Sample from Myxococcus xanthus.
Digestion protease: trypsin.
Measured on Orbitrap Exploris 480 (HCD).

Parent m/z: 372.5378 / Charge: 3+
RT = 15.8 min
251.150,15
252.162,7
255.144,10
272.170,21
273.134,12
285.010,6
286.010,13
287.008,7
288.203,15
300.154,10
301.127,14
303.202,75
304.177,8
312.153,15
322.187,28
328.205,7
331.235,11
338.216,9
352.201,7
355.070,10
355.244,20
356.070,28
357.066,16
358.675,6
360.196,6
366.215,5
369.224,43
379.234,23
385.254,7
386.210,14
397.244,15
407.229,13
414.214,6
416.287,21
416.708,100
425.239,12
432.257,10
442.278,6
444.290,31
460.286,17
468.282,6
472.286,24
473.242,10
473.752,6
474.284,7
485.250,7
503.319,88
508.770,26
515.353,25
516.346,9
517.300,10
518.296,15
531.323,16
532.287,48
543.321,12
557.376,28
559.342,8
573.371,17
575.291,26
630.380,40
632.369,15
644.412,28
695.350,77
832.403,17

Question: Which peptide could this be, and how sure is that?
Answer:
1) VAIHYYPPR 99%

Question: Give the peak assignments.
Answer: 255.144: y2-NH3, 272.170: y2, 322.187: int. AIH, 352.201: y3-NH3, 369.224: y3, 414.214: int. IHY, 416.708: y6(2+), 473.242: y7(2+), 485.250: int. AIHY, 508.770: y8(2+), 532.287: y4, 695.350: y5, 832.403: y6